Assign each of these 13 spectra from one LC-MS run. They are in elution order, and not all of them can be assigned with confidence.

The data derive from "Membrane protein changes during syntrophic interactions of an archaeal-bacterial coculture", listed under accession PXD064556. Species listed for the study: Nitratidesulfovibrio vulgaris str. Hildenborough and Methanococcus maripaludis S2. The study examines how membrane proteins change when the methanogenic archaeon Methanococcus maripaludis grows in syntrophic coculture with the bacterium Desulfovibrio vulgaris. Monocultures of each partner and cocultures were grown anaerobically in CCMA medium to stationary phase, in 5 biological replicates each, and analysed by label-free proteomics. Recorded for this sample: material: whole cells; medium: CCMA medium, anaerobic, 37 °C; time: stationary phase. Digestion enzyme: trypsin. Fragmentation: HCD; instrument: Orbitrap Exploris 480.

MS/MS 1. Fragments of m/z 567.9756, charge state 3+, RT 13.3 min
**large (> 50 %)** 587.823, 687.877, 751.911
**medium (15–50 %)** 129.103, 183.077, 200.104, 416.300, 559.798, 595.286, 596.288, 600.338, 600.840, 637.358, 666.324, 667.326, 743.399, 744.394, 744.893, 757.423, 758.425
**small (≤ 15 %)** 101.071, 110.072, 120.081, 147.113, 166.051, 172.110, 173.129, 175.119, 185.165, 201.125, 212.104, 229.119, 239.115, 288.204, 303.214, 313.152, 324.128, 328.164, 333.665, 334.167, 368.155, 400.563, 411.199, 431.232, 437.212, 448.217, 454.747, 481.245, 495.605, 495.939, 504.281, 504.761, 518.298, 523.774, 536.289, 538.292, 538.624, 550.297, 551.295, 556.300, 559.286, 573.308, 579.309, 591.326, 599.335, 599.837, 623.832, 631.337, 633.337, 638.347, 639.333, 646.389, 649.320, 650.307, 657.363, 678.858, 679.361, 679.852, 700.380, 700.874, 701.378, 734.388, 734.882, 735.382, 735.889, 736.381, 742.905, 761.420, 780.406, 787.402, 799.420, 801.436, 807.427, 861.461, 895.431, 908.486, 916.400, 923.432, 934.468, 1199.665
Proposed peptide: AQQTVPGRFEEGVRK (fairly confident)
Monoisotopic mass: 1700.8958 Da; Intensity explained: 37%; Bonds covered: 6 of 14
Peak annotations: 101.07 -> immonium Q, 120.08 -> immonium F, 129.10 -> y1-H2O, 147.11 -> y1, 172.11 -> a2, 183.08 -> b2-NH3, 200.10 -> b2, 303.21 -> y2, 328.16 -> b3, 411.20 -> b4-H2O, 579.31 -> y10-NH3 2+, 587.82 -> y10 2+, 637.36 -> y11 2+, 679.36 -> y12-NH3 2+, 687.88 -> y12 2+, 742.91 -> y13-H2O 2+, 743.40 -> y13-NH3 2+, 751.91 -> y13 2+, 807.43 -> y14-NH3 2+
Probably mixed in: HTELNALSSNPNTKPEDIRK (4+, m/z 566.80): 239.12 -> b2, 368.16 -> b3, 416.30 -> y3, 481.25 -> b4, 595.29 -> b5, 666.32 -> b6, 757.42 -> y6

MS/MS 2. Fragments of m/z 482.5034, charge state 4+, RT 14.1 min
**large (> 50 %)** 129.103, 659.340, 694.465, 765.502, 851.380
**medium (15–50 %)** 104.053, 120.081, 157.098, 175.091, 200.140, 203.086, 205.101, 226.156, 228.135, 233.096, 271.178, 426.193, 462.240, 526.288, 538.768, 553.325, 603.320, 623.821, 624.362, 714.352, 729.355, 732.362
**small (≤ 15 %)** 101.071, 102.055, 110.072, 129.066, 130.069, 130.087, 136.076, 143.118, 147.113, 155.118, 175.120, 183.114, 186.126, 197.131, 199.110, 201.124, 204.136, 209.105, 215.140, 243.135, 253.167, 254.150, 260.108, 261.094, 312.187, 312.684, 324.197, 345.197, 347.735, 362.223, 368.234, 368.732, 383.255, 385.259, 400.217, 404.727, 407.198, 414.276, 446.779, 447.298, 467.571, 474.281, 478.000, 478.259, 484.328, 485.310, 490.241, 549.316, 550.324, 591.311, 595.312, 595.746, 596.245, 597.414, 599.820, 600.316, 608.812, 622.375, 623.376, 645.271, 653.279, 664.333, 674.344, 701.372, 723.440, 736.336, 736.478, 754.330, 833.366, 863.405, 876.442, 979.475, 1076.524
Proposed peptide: GTRVEGEFKDVTYNRR (fairly confident)
Monoisotopic mass: 1925.9708 Da; Intensity explained: 11%; Bonds covered: 6 of 15
Peak annotations: 102.06 -> immonium E, 120.08 -> immonium F, 136.08 -> immonium Y, 175.12 -> y1, 400.22 -> y9 3+, 404.73 -> y6 2+, 462.24 -> y7 2+, 478.00 -> prec-H2O 4+, 526.29 -> y8 2+, 599.82 -> y9 2+, 600.32 -> b6, 729.36 -> b7, 876.44 -> y14-NH3 2+
Probably mixed in: AGVLHAPLGK (2+, m/z 481.80): 129.07 -> b2, 147.11 -> y1, 204.14 -> y2, 228.14 -> b3, 414.28 -> y4, 485.31 -> y5, 549.32 -> b6

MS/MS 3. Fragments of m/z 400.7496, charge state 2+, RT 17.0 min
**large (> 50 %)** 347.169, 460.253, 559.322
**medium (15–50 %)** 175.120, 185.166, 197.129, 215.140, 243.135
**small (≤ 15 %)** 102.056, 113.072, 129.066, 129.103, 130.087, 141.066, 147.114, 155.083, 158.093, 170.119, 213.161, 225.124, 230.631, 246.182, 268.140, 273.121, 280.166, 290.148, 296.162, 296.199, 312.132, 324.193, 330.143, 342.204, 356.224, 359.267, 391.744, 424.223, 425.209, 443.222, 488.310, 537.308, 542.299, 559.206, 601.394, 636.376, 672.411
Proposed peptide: QALEIVK (fairly confident)
Monoisotopic mass: 799.4804 Da; Intensity explained: 8%; Bonds covered: 5 of 6
Peak annotations: 102.06 -> immonium E, 129.10 -> y1-H2O, 130.09 -> y1-NH3, 147.11 -> y1, 246.18 -> y2, 296.16 -> b3-NH3, 359.27 -> y3, 391.74 -> prec-H2O 2+, 424.22 -> b4-H2O, 425.21 -> b4-NH3, 488.31 -> y4, 537.31 -> b5-H2O, 601.39 -> y5, 636.38 -> b6-H2O
Probably mixed in: ELVIGDR (2+, m/z 401.23): 175.12 -> y1, 243.14 -> b2, 290.15 -> y2, 342.20 -> b3, 347.17 -> y3, 460.25 -> y4, 559.32 -> y5, 672.41 -> y6

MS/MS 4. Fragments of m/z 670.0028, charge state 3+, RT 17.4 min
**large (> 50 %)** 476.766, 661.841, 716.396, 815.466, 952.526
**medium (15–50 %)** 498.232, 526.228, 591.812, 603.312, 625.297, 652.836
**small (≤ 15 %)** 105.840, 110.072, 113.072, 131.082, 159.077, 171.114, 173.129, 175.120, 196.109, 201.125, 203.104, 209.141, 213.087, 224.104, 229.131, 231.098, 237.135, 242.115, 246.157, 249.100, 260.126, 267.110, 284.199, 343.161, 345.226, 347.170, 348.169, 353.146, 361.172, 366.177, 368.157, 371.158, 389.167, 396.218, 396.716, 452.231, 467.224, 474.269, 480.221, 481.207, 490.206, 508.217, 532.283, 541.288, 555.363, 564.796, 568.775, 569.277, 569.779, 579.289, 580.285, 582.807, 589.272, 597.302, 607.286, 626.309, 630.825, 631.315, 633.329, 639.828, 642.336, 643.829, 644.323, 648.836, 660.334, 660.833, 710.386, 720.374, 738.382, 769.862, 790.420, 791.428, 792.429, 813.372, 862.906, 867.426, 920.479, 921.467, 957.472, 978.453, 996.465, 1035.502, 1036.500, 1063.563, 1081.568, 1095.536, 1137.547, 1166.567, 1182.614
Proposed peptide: VAIVSGGGSGHEPMHGGFVGR (fairly confident)
Monoisotopic mass: 2006.9745 Da; Intensity explained: 4%; Bonds covered: 6 of 20
Peak annotations: 110.07 -> immonium H, 171.11 -> b2, 175.12 -> y1, 284.20 -> b3, 710.39 -> b9-H2O, 769.86 -> y16 2+, 813.37 -> y17 2+, 862.91 -> y18 2+, 957.47 -> y9
Probably mixed in: GTTEHVIEEVAR (2+, m/z 670.85): 159.08 -> b2, 246.16 -> y2, 260.13 -> b3, 345.23 -> y3, 389.17 -> b4, 474.27 -> y4, 526.23 -> b5, 603.31 -> y5, 625.30 -> b6, 716.40 -> y6, 738.38 -> b7, 815.47 -> y7, 867.43 -> b8, 952.53 -> y8, 996.47 -> b9, 1081.57 -> y9, 1095.54 -> b10, 1182.61 -> y10

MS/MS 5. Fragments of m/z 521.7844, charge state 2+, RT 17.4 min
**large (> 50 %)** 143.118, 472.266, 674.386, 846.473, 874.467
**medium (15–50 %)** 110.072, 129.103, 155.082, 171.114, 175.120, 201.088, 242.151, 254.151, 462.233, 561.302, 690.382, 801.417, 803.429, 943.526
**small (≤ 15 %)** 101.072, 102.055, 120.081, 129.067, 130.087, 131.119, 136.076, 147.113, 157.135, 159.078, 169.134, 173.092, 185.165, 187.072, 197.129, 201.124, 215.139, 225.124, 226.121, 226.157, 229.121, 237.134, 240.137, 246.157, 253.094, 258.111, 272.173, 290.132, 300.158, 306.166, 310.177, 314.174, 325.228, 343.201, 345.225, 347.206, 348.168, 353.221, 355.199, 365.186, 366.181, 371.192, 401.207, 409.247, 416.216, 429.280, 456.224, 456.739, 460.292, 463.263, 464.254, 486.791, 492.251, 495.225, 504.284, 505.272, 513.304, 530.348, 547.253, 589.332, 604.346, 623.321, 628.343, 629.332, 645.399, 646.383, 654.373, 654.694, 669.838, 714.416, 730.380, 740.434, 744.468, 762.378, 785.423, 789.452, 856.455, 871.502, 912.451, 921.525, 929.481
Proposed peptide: LQATGYVYK (fairly confident)
Monoisotopic mass: 1041.5495 Da; Intensity explained: 13%; Bonds covered: 7 of 8
Peak annotations: 101.07 -> immonium Q, 129.10 -> y1-H2O, 130.09 -> y1-NH3, 136.08 -> immonium Y, 147.11 -> y1, 225.12 -> b2-NH3, 242.15 -> b2, 310.18 -> y2, 409.25 -> y3, 629.33 -> y5, 730.38 -> y6, 801.42 -> y7, 912.45 -> y8-NH3, 929.48 -> y8

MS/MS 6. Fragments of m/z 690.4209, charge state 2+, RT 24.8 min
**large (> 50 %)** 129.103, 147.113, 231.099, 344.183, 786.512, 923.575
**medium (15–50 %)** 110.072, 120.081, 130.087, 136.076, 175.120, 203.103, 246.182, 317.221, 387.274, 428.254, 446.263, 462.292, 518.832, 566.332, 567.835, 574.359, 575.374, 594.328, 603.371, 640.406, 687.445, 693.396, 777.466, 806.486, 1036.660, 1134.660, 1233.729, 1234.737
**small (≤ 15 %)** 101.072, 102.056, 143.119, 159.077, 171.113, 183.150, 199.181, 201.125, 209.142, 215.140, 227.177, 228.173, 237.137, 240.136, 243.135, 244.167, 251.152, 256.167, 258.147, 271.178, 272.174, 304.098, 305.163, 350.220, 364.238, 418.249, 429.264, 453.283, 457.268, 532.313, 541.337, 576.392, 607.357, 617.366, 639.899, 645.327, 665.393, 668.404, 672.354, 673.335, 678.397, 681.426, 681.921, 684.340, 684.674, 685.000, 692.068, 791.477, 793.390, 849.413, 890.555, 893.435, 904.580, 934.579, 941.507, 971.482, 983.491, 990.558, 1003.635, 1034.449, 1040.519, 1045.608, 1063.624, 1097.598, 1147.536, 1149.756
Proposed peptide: TELLHVIKEAVK (confident)
Monoisotopic mass: 1378.8184 Da; Intensity explained: 73%; Bonds covered: 11 of 11
Peak annotations: 102.06 -> immonium E, 110.07 -> immonium H, 129.10 -> y1-H2O, 130.09 -> y1-NH3, 143.12 -> int. AV-CO, 147.11 -> y1, 171.11 -> int. AV, 199.18 -> int. LL-CO, 203.10 -> a2, 209.14 -> int. HV-CO, 215.14 -> int. EL-CO, 227.18 -> int. LL, 228.17 -> y2-H2O, 231.10 -> b2, 237.14 -> int. HV, 240.14 -> int. KE-H2O, 243.14 -> int. EL, 246.18 -> y2, 251.15 -> int. LH, 258.15 -> int. KE, 317.22 -> y3, 344.18 -> b3, 350.22 -> int. LHV, 364.24 -> int. LLH, 428.25 -> y4-H2O, 446.26 -> y4, 453.28 -> y8-H2O 2+, 457.27 -> b4, 462.29 -> y8 2+, 518.83 -> y9 2+, 532.31 -> b9 2+, 566.33 -> a5, 567.84 -> b10 2+, 574.36 -> y5, 575.37 -> y10 2+, 594.33 -> b5, 617.37 -> b11 2+, 639.90 -> y11 2+, 687.45 -> y6, 693.40 -> b6, 786.51 -> y7, 806.49 -> b7, 923.58 -> y8, 934.58 -> b8, 1036.66 -> y9, 1045.61 -> b9-H2O, 1063.62 -> b9, 1134.66 -> b10, 1233.73 -> b11, 1234.74 -> b11 iso1

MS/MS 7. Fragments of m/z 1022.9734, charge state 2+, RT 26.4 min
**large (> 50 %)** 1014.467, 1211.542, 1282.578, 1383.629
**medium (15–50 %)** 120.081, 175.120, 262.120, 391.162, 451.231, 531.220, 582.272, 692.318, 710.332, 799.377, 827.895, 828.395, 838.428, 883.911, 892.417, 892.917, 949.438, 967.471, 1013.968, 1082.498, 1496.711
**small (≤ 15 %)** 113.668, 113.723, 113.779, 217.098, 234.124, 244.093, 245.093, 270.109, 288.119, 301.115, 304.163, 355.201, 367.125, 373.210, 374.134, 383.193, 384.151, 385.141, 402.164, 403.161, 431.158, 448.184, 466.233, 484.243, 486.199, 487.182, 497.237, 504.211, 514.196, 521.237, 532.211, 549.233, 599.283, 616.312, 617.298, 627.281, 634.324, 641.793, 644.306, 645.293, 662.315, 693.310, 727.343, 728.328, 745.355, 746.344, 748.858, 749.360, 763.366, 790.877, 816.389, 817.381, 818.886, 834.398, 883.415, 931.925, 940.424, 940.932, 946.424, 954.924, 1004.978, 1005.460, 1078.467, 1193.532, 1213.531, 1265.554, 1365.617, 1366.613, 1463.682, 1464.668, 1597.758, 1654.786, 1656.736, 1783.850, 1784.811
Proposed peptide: FNEGTLTAEDEKQMFER (confident)
Monoisotopic mass: 2043.9208 Da; Intensity explained: 85%; Bonds covered: 16 of 16
Peak annotations: 120.08 -> immonium F, 175.12 -> y1, 234.12 -> a2, 244.09 -> int. NE, 245.09 -> b2-NH3, 262.12 -> b2, 270.11 -> int. EGT-H2O, 288.12 -> int. EGT, 301.12 -> int. NEG, 304.16 -> y2, 373.21 -> int. GTLT, 374.13 -> b3-NH3, 391.16 -> b3, 402.16 -> int. NEGT, 431.16 -> b4-NH3, 448.18 -> b4, 451.23 -> y3, 521.24 -> a5, 531.22 -> b5-H2O, 532.21 -> b5-NH3, 549.23 -> b5, 582.27 -> y4, 634.32 -> a6, 641.79 -> y10 2+, 644.31 -> b6-H2O, 645.29 -> b6-NH3, 662.32 -> b6, 692.32 -> y11 2+, 693.31 -> y5-NH3, 710.33 -> y5, 745.36 -> b7-H2O, 746.34 -> b7-NH3, 748.86 -> y12 2+, 749.36 -> y12 2+ iso1, 763.37 -> b7, 790.88 -> y13-NH3 2+, 799.38 -> y13 2+, 816.39 -> b8-H2O, 817.38 -> b8-NH3, 818.89 -> y14-H2O 2+, 827.90 -> y14 2+, 828.40 -> y14 2+ iso1, 834.40 -> b8, 838.43 -> y6, 883.42 -> y15-H2O 2+, 883.91 -> y15-H2O 2+ iso1, 892.42 -> y15 2+, 892.92 -> y15 2+ iso1, 940.42 -> y16-H2O 2+, 940.93 -> y16-NH3 2+, 946.42 -> b9-NH3, 949.44 -> y16 2+, 967.47 -> y7, 1013.97 -> prec-H2O 2+, 1014.47 -> prec-NH3 2+, 1078.47 -> b10, 1082.50 -> y8, 1193.53 -> y9-H2O, 1211.54 -> y9, 1265.55 -> y10-NH3, 1282.58 -> y10, 1365.62 -> y11-H2O, 1366.61 -> y11-H2O iso1, 1383.63 -> y11, 1463.68 -> b13, 1496.71 -> y12, 1597.76 -> y13, 1654.79 -> y14

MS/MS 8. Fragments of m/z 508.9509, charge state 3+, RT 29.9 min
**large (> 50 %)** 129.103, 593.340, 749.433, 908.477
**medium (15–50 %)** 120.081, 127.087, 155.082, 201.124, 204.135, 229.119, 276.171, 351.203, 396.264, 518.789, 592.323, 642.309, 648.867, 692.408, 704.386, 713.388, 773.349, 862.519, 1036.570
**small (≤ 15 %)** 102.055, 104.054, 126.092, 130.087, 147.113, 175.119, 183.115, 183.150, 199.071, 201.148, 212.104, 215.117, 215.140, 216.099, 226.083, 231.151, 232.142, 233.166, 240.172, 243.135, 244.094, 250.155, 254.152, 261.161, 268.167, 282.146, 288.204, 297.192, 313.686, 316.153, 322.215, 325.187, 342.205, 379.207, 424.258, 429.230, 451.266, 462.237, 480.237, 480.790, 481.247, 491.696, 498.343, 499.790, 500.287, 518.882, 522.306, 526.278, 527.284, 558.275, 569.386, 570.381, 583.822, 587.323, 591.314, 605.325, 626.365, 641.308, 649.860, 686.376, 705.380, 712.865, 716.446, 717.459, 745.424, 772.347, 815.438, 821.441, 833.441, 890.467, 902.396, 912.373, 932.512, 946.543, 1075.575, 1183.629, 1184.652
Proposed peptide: VEIFKSEVIEFGK (tentative) / VEIFKSEVLEFGK (tentative)
The I/L forms fit the peaks equally well.
Peak annotations for the first candidate: 102.06 -> immonium E, 120.08 -> immonium F, 129.10 -> y1-H2O, 130.09 -> y1-NH3, 147.11 -> y1, 201.12 -> a2, 204.14 -> y2, 215.14 -> int. EI-CO, 229.12 -> b2, 233.17 -> int. IF-CO, 243.14 -> int. EI, 261.16 -> int. IF, 276.17 -> int. FK, 316.15 -> int. SEV, 342.21 -> b3, 351.20 -> y3, 462.24 -> y4-H2O, 518.79 -> y9 2+, 592.32 -> y10 2+, 648.87 -> y11 2+, 692.41 -> y6, 713.39 -> y12 2+, 815.44 -> b7-H2O, 821.44 -> y7, 833.44 -> b7, 890.47 -> y8-H2O, 908.48 -> y8, 932.51 -> b8, 1036.57 -> y9, 1183.63 -> y10
Probably mixed in: GPLGVAAYLR (2+, m/z 508.80): 155.08 -> b2, 175.12 -> y1, 268.17 -> b3, 288.20 -> y2, 325.19 -> b4, 424.26 -> b5, 451.27 -> y3, 522.31 -> y4, 593.34 -> y5, 749.43 -> y7, 862.52 -> y8

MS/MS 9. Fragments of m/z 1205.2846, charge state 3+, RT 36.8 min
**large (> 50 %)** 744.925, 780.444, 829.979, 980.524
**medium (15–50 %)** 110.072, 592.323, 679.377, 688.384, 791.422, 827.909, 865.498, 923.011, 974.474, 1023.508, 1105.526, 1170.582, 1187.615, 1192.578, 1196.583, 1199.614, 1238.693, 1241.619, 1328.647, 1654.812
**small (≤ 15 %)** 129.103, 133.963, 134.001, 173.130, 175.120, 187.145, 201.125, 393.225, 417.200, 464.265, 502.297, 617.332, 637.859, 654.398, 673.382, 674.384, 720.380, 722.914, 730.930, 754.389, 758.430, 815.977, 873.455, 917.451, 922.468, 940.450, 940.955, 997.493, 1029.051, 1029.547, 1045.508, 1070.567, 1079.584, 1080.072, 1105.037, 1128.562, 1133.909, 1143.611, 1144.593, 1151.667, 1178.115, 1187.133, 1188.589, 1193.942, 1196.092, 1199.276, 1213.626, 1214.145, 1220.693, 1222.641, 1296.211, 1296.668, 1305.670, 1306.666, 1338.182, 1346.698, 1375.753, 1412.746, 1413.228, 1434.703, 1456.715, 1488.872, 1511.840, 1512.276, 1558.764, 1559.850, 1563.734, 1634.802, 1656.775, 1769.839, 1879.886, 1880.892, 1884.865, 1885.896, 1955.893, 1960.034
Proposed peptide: TLPSVRPVMAVSHLAVADDPTQSAFTMAQGAAFAR (confident)
Monoisotopic mass: 3612.8181 Da; Intensity explained: 68%; Bonds covered: 24 of 34
Peak annotations: 110.07 -> immonium H, 175.12 -> y1, 187.15 -> a2, 393.23 -> y3, 464.27 -> y4, 592.32 -> y6, 654.40 -> b6, 679.38 -> b13-H2O 2+, 688.38 -> b13 2+, 720.38 -> y7, 744.93 -> b14 2+, 780.44 -> b15 2+, 791.42 -> y8, 827.91 -> y16 2+, 829.98 -> b16 2+, 865.50 -> b17 2+, 922.47 -> y9, 923.01 -> b18 2+, 980.52 -> b19 2+, 1023.51 -> y10, 1029.05 -> b20 2+, 1029.55 -> b20 2+ iso1, 1070.57 -> b21-H2O 2+, 1079.58 -> b21 2+, 1133.91 -> y33 3+, 1143.61 -> b22 2+, 1151.67 -> b11, 1170.58 -> y11, 1178.12 -> b23-H2O 2+, 1187.13 -> b23 2+, 1188.59 -> y23 2+, 1199.28 -> prec-H2O 3+, 1199.61 -> prec-NH3 3+, 1213.63 -> b24-H2O 2+, 1220.69 -> b12-H2O, 1222.64 -> b24 2+, 1238.69 -> b12, 1241.62 -> y12, 1328.65 -> y13, 1338.18 -> b26-NH3 2+, 1346.70 -> b26 2+, 1375.75 -> b13, 1456.72 -> y14, 1654.81 -> y16, 1769.84 -> y17, 1884.87 -> y18, 1955.89 -> y19, 1960.03 -> b19
Probably mixed in: TVSELGSTAEEIFAGYHDVQQK (2+, m/z 1205.09): 201.13 -> b2, 417.20 -> b4, 617.33 -> y5, 754.39 -> y6, 917.45 -> y7, 974.47 -> y8, 1045.51 -> y9, 1192.58 -> y10, 1305.67 -> y11, 1434.70 -> y12, 1879.89 -> y17

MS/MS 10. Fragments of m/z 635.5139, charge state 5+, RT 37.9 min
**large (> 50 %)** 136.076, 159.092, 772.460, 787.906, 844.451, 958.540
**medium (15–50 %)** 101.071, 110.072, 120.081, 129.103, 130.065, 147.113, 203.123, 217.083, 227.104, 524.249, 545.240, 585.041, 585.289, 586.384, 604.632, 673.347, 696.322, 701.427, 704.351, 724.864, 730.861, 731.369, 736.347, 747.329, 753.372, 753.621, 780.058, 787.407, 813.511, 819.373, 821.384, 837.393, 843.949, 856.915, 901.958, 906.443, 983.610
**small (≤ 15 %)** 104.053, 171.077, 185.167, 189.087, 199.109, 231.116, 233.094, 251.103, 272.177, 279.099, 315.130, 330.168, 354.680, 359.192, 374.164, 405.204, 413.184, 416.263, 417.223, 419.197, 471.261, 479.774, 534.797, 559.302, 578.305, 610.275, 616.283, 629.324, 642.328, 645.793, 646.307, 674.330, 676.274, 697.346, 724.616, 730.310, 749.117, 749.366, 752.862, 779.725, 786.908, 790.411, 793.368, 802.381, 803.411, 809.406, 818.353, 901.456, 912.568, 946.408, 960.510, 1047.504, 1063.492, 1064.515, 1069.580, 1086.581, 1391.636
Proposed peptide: YDGRPFTPEWIVAHLTAGDSGTSHMQTAK (confident)
Monoisotopic mass: 3172.5036 Da; Intensity explained: 41%; Bonds covered: 16 of 28
Peak annotations: 101.07 -> immonium Q, 104.05 -> immonium M, 110.07 -> immonium H, 120.08 -> immonium F, 129.10 -> y1-H2O, 136.08 -> immonium Y, 147.11 -> y1, 159.09 -> immonium W, 251.10 -> a2, 279.10 -> b2, 413.18 -> int. PEW, 419.20 -> b7 2+, 524.25 -> y10 2+, 578.31 -> y5, 604.63 -> y18 3+, 610.28 -> y12 2+, 616.28 -> b10-H2O 2+, 642.33 -> y19 3+, 645.79 -> y13 2+, 696.32 -> y14 2+, 697.35 -> y6-H2O, 704.35 -> y20 3+, 731.37 -> b12 2+, 736.35 -> b6, 752.86 -> y15 2+, 779.73 -> y22 3+, 780.06 -> y22 3+ iso1, 802.38 -> y7, 819.37 -> b7-H2O, 821.38 -> y16 2+, 837.39 -> b7, 856.92 -> y17 2+, 906.44 -> y18 2+, 1047.50 -> y10, 1063.49 -> b9, 1391.64 -> y14
Probably mixed in: MVNEAMAAQWADVNIIK (3+, m/z 635.33): 231.12 -> b2, 545.24 -> b5, 701.43 -> y6, 772.46 -> y7, 818.35 -> b8, 958.54 -> y8

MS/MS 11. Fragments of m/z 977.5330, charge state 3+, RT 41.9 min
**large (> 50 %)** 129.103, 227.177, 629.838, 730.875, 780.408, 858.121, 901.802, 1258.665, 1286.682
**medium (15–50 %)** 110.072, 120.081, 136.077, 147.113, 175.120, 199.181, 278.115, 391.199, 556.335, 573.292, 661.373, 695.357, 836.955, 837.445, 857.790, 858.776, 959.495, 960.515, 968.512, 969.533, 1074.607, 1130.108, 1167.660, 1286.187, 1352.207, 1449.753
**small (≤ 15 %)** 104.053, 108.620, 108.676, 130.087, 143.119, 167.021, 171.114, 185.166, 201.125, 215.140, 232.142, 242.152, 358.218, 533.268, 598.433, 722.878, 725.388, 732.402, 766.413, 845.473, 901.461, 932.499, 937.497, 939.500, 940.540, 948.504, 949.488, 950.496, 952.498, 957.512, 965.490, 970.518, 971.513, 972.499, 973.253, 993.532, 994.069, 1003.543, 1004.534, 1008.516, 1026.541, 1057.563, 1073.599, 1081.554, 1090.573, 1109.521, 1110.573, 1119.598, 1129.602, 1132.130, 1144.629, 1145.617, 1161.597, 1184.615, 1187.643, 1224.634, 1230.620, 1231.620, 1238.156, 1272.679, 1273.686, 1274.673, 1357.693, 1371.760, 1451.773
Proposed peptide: LYRPFSVEHLM(+15.99)AVLPASADTITVLDR (fairly confident)
Monoisotopic mass: 2929.5372 Da; Intensity explained: 28%; Bonds covered: 9 of 25
Peak annotations: 104.05 -> immonium M, 110.07 -> immonium H, 120.08 -> immonium F, 136.08 -> immonium Y, 175.12 -> y1, 629.84 -> y12 2+, 695.36 -> b11 2+, 730.88 -> b12 2+, 780.41 -> b13 2+, 836.96 -> b14 2+, 845.47 -> b7-H2O, 932.50 -> y8, 971.51 -> prec-H2O 3+, 1003.54 -> y9, 1090.57 -> y10, 1161.60 -> y11, 1258.67 -> y12, 1371.76 -> y13

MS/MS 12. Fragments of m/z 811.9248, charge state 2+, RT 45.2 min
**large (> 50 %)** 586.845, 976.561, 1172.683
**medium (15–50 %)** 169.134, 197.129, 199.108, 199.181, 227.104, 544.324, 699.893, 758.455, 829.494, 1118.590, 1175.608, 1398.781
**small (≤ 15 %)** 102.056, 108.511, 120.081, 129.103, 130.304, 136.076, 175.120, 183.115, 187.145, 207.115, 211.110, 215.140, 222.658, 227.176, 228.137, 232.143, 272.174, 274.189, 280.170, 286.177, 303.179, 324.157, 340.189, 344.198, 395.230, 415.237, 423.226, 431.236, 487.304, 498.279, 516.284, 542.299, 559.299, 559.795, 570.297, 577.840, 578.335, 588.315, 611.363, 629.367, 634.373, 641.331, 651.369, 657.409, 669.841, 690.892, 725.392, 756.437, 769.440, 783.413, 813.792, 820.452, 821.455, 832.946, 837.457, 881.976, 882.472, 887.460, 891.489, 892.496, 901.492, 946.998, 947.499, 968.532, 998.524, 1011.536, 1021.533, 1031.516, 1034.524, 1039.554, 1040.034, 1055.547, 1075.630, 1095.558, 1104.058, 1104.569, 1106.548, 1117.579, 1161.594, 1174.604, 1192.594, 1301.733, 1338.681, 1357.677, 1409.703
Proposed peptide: TLAYGPEAWFGAALR (fairly confident)
Monoisotopic mass: 1621.8253 Da; Intensity explained: 12%; Bonds covered: 9 of 14
Peak annotations: 102.06 -> immonium E, 120.08 -> immonium F, 136.08 -> immonium Y, 175.12 -> y1, 187.15 -> a2, 197.13 -> b2-H2O, 215.14 -> b2, 286.18 -> b3, 431.24 -> b4-H2O, 487.30 -> y5, 559.30 -> y10 2+, 634.37 -> y6, 820.45 -> y7, 891.49 -> y8, 1117.58 -> y10, 1174.60 -> y11

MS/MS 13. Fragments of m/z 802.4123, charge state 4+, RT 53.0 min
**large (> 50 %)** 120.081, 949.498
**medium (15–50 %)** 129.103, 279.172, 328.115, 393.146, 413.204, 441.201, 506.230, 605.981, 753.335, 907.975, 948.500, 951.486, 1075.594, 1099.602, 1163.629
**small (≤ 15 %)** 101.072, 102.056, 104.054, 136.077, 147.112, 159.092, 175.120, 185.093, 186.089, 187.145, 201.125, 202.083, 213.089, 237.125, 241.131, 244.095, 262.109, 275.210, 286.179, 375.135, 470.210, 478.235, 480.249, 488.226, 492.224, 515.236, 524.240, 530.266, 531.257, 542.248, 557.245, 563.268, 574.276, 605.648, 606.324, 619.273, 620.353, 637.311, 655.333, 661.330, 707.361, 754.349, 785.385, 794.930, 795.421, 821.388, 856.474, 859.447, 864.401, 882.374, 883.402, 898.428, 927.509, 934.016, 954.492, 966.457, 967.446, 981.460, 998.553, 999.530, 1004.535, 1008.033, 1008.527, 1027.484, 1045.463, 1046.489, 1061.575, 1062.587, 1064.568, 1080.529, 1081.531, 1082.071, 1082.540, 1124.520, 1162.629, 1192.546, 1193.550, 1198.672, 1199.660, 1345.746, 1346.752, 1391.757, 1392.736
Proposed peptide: AGGMPTPAGTGFFISPEGWFVTAAHVVMDKK (fairly confident)
Monoisotopic mass: 3205.5729 Da; Intensity explained: 39%; Bonds covered: 18 of 30
Peak annotations: 101.07 -> a2, 102.06 -> immonium E, 104.05 -> immonium M, 120.08 -> immonium F, 129.10 -> y1-H2O, 147.11 -> y1, 159.09 -> immonium W, 186.09 -> b3, 275.21 -> y2, 470.21 -> int. PEGW, 515.24 -> b6, 531.26 -> int. PAGTGF, 605.65 -> y16 3+, 605.98 -> y16 3+ iso1, 620.35 -> y5, 794.93 -> y14 2+, 856.47 -> y7, 859.45 -> y15 2+, 898.43 -> b11, 907.98 -> y16 2+, 927.51 -> y8, 951.49 -> y17 2+, 998.55 -> y9, 999.53 -> y18-NH3 2+, 1008.03 -> y18 2+, 1008.53 -> y18 2+ iso1, 1027.48 -> b12-H2O, 1045.46 -> b12, 1099.60 -> y10, 1192.55 -> b13, 1193.55 -> b13 iso1, 1198.67 -> y11, 1345.75 -> y12, 1346.75 -> y12 iso1